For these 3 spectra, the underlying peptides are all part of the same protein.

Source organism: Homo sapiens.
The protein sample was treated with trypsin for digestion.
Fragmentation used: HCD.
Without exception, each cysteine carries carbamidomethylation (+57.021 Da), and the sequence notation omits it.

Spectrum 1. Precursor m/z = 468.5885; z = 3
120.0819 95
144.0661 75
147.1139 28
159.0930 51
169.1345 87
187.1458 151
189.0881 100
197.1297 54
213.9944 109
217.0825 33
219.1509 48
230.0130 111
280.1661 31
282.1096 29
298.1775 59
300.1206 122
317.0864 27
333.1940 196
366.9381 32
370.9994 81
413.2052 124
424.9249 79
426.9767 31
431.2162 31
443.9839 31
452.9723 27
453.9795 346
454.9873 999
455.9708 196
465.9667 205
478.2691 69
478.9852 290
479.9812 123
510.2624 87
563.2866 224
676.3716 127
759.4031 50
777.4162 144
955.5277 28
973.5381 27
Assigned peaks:
* 147.1139 = y1
* 333.1940 = y2
* 563.2866 = y4
* 676.3716 = y5
* 777.4162 = y6
* 973.5381 = y8
* 217.0825 = b2
* 431.2162 = b4
* 759.4031 = y6-H2O
* 955.5277 = y8-H2O
* 478.2691 = y8-H2O^2
* 300.1206 = b3-H2O
* 413.2052 = b4-H2O
* 510.2624 = b5-H2O
* 189.0881 = a2
* 280.1661 = int. PVT-H2O
* 298.1775 = int. PVT
* 159.0930 = imm(W)
Assignment: DTTLPVTLTEWK (prob. 99%)

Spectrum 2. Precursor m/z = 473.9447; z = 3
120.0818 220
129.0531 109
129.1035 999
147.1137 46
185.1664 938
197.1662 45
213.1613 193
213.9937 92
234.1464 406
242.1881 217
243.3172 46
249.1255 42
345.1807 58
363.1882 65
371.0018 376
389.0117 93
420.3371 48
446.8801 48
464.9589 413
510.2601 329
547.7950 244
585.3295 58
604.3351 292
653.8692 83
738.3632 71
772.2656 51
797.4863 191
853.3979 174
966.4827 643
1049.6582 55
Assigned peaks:
* 147.1137 = y1
* 234.1464 = y2
* 363.1882 = y3
* 510.2601 = y4
* 853.3979 = y7
* 966.4827 = y8
* 547.7950 = y9^2
* 604.3351 = y10^2
* 653.8692 = y11^2
* 213.1613 = b2
* 797.4863 = b7
* 129.1035 = y1-H2O
* 345.1807 = y3-H2O
* 585.3295 = b10-NH3^2
* 185.1664 = a2
* 242.1881 = int. LK
* 120.0818 = imm(F)
Assignment: LVLKIDDIFESK (prob. 99%)

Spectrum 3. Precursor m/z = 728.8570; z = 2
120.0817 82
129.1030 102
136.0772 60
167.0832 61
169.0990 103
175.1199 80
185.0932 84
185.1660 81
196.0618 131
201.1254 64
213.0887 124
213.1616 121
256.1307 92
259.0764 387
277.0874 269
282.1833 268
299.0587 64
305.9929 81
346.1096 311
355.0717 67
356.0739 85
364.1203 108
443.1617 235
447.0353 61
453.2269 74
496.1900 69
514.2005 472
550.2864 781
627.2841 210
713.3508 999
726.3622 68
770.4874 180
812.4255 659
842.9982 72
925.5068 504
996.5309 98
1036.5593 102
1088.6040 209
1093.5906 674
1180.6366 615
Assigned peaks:
* 175.1199 = y1
* 453.2269 = y3
* 550.2864 = y4
* 713.3508 = y5
* 812.4255 = y6
* 925.5068 = y7
* 996.5309 = y8
* 1093.5906 = y9
* 1180.6366 = y10
* 277.0874 = b2
* 364.1203 = b3
* 213.0887 = b2-CH4SO
* 259.0764 = b2-H2O
* 346.1096 = b3-H2O
* 443.1617 = b4-H2O
* 514.2005 = b5-H2O
* 627.2841 = b6-H2O
* 726.3622 = b7-H2O
* 167.0832 = int. SP-H2O
* 169.0990 = int. PA
* 185.0932 = int. SP
* 185.1660 = int. LV-CO
* 213.1616 = int. LV
* 256.1307 = int. SPA
* 282.1833 = int. PAL
* 120.0817 = imm(F)
* 136.0772 = imm(Y)
Assignment: EM(ox)SPALVYPFMR (prob. 99%)

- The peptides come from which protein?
  DENN domain-containing protein 2C (DENND2C, Q68D51).

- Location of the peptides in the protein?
  DTTLPVTLTEWK (381-392), LVLKIDDIFESK (410-421), EMSPALVYPFMR (615-626).

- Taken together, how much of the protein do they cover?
  A total of 36 of 928 residues (4%).